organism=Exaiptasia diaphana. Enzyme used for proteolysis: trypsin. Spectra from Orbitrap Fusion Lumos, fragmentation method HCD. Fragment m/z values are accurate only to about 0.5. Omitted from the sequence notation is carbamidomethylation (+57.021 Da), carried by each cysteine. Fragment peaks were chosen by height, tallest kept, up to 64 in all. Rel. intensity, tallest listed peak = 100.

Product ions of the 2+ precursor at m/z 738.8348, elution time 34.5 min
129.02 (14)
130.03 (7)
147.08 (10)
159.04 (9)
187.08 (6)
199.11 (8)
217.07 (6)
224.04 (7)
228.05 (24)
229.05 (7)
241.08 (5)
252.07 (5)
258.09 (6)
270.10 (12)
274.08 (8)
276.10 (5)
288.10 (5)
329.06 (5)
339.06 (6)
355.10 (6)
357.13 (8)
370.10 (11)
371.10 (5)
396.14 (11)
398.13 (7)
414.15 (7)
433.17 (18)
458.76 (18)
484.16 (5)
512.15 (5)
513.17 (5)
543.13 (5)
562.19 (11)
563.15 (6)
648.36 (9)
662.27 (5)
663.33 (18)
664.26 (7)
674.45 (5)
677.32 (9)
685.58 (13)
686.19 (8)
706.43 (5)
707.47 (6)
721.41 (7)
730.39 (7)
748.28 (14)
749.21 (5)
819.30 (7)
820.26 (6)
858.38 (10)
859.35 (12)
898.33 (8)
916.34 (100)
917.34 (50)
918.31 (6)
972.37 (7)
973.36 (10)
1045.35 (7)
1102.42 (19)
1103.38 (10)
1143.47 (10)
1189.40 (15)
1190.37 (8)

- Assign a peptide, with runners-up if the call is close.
  ESASGEPAWEGAGTK, 99%

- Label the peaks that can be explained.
  129.02 -> y1-H2O, 147.08 -> y1, 159.04 -> imm W, 199.11 -> b2-H2O, 217.07 -> b2, 270.10 -> b3-H2O, 357.13 -> b4-H2O, 414.15 -> b5-H2O, 433.17 -> y5, 458.76 -> y9²⁺, 543.13 -> b6-H2O, 562.19 -> y6, 674.45 -> y14²⁺, 748.28 -> y7, 749.21 -> y7 13C, 819.30 -> y8, 898.33 -> y9-H2O, 916.34 -> y9, 917.34 -> y9 13C, 1045.35 -> y10, 1102.42 -> y11, 1103.38 -> y11 13C, 1189.40 -> y12, 1190.37 -> y12 13C

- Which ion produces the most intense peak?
  Ion: y9. m/z: 916.34. Corresponds to the last 9 residues (PAWEGAGTK), charge 1+.

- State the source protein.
  Gelsolin-like domain-containing protein (A0A913XQD5), residues 54 to 68; number of other genes with the same peptide: 1.